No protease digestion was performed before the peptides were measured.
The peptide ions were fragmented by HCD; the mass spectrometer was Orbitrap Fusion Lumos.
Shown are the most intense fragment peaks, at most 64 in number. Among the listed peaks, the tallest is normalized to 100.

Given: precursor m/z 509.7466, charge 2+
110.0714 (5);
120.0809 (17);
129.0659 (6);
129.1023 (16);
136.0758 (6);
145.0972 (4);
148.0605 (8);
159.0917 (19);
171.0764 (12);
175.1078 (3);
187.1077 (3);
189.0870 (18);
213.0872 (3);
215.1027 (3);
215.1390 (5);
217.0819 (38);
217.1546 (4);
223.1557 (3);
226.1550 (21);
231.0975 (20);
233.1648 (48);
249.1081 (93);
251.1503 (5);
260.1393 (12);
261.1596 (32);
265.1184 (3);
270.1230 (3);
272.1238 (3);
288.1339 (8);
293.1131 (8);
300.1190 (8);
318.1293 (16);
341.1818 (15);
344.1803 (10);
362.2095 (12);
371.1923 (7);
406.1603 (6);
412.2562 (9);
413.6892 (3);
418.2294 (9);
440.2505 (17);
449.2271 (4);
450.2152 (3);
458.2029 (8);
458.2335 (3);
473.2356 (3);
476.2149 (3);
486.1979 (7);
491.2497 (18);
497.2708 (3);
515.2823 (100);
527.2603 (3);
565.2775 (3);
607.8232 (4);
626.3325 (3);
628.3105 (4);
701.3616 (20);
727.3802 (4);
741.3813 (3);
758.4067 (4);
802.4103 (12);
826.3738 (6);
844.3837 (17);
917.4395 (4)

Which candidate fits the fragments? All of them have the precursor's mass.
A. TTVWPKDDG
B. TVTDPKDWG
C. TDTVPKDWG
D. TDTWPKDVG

D, TDTWPKDVG. Matched b and y ions per candidate: 1 for A, 1 for B, 5 for C and 9 for D.

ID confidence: very high
Ions assigned:
175.1078 y(2)
418.2294 y(4)
515.2823 y(5)
701.3616 y(6)
802.4103 y(7)
917.4395 y(8)
217.0819 b(2)
318.1293 b(3)
844.3837 b(7)
272.1238 y(3)-H2O
497.2708 y(5)-H2O
450.2152 y(8)-H2O^2+
300.1190 b(3)-H2O
486.1979 b(4)-H2O
826.3738 b(7)-H2O
413.6892 b(7)-H2O^2+
189.0870 a(2)
341.1818 int. PKD
440.2505 int. PKDV
527.2603 int. WPKD
159.0917 immonium W